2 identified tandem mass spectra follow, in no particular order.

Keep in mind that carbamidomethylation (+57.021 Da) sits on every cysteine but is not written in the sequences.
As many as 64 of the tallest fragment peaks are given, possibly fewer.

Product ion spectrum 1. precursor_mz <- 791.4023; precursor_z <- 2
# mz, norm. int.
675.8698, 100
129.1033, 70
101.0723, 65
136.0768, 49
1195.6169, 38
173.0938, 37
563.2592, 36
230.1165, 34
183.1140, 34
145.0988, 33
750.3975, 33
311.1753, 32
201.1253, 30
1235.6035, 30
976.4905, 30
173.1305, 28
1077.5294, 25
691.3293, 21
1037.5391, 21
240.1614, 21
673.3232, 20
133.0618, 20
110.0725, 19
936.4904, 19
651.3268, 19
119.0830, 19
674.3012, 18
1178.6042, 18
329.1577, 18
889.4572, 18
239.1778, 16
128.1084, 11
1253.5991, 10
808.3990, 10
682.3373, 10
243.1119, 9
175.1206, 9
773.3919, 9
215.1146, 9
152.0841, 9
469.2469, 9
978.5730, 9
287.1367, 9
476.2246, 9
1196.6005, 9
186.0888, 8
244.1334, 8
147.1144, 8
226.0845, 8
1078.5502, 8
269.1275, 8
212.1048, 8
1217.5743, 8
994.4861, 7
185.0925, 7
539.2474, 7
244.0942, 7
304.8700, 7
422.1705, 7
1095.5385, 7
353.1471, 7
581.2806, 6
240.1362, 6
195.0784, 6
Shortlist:
1. VTQDTTSVVQSFNR | 0.99
Calculated mass: 1580.7794 Da
Protein match: IgM light chain (A0A0C6G6Z2)
Residues: 200-213
Neutral mass: 1580.790 Da
Fragment assignments: 101.0723: Q immonium, 173.1305: a2, 175.1206: y1, 183.1140: b2-18, 201.1253: b2, 311.1753: b3-18, 651.3268: y5, 682.3373: y12-18(2+), 691.3293: y12(2+), 750.3975: y6, 936.4904: y8, 1037.5391: y9, 1235.6035: y11-18, 1253.5991: y11

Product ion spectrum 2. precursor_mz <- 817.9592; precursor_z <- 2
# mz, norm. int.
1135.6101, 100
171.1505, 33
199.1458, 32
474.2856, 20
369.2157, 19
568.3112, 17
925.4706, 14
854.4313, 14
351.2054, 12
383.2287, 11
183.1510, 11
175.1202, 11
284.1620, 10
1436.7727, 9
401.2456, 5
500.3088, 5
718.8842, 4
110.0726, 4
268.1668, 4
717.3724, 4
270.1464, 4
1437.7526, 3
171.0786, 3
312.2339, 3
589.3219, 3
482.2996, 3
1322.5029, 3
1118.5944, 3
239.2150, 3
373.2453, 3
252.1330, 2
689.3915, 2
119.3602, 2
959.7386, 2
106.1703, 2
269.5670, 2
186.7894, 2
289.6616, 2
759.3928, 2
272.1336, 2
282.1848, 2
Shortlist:
1. VVSTLPIAHQDWLR | 0.99
Calculated mass: 1633.8940 Da
Protein match: Immunoglobulin heavy constant mu (IGHM, G1THZ6)
Residues: 192-205
Neutral mass: 1633.904 Da
Fragment assignments: 110.0726: H immonium, 171.1505: a2, 175.1202: y1, 199.1458: b2, 268.1668: b3-18, 282.1848: PIA internal, 369.2157: b4-18, 401.2456: VSTL internal, 474.2856: y3, 482.2996: b5-18, 500.3088: b5, 568.3112: y9(2+), 717.3724: y5, 718.8842: y12(2+), 854.4313: y6, 925.4706: y7, 1135.6101: y9, 1436.7727: y12

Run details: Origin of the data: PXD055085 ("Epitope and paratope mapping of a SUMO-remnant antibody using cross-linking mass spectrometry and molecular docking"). The sample analysed here came from Oryctolagus sp. 'Rabbit_OD'. Experimental condition: material: purified SUMO-remnant antibody; treatment: cross-linked with NQTGG peptide (DSS). The proteins were cleaved with trypsin.